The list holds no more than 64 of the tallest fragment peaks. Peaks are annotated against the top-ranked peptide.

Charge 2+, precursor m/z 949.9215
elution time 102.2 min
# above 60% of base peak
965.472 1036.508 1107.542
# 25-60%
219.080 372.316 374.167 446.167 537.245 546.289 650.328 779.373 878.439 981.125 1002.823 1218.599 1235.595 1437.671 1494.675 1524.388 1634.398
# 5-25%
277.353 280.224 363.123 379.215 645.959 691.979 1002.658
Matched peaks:
ion	m/z
y5	537.245
y6 +I	650.328
y7 +E	779.373
y8 +V	878.439
y9 +S	965.472
y10 +A	1036.508
y11 +A	1107.542
y12 +Q	1235.595
y14 +SD	1437.671
y15 +G	1494.675
b2 +AM(+15.99)	219.080
WGSD internal	446.167
Sequence: AM(+15.99)WGSDQAASVEISGMSR, 0.99
PTMs: oxidation on M2; Monoisotopic mass: 1897.8298 Da; Precursor mass error: -0.7 ppm; Cleavages seen: 11 of 17; Observed mass: 1897.828 Da

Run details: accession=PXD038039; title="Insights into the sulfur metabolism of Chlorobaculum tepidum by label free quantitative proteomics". Source organism: Chlorobaculum tepidum TLS. Sample details: material: whole cell lysate; time: 40 hours post incubation. Digested with trypsin. Fragmentation by HCD.